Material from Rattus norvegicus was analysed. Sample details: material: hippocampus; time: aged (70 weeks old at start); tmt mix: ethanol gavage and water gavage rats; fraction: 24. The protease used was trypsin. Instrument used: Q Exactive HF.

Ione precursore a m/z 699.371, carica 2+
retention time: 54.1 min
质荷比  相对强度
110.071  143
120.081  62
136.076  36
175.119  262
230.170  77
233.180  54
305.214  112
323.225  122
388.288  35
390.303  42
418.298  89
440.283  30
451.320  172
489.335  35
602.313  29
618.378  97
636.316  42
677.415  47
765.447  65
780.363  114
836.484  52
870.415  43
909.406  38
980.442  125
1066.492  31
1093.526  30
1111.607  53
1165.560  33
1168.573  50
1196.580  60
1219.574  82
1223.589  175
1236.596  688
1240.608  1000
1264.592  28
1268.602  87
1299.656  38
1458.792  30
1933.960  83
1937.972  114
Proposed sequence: [TMTpro]-LAEFATGNDR
Confidence: 0.99
Modifications: a TMTpro tag on the N-terminus
Matched intensity: 24%
Cleavages seen: 6 of 9
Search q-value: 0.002
Taxon: Rattus norvegicus
Order taken from the database: T6-D9
What each peak is: immonium F (120.081), y1 (175.119), cleaved tag (305.214), a1 (390.303), b1 (418.298), b2 (489.335), b3 (618.378), b4 (765.447), y7 (780.363), b5 (836.484), y8 (909.406), y9 (980.442)